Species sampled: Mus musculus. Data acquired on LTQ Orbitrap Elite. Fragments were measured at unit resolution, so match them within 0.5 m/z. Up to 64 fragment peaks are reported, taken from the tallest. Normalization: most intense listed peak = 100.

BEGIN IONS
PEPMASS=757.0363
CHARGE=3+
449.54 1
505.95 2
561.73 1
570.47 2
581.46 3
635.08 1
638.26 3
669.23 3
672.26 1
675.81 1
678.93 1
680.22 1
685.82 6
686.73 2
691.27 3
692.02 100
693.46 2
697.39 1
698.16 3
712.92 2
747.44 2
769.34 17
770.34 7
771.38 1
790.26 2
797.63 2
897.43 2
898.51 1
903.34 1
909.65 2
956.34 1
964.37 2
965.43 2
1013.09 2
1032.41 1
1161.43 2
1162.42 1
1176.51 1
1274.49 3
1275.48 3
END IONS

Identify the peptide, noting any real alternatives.
S(+79.97)RQGS(+79.97)LVLEELKPGSGPNLK (prob. 99%)

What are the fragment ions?
y10^2 = 505.95, y11^2 = 570.47, y8 = 769.34, y8 isotope = 770.34, b7-H3PO4 = 790.26, y15^2 = 797.63, b10-H3PO4 = 1161.43, b10-H3PO4 isotope = 1162.42, b11-H3PO4 = 1274.49, b11-H3PO4 isotope = 1275.48

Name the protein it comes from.
Leukosialin (Spn, P15702), residues 343 to 362.

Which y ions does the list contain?
y8, y10, y11 and y15.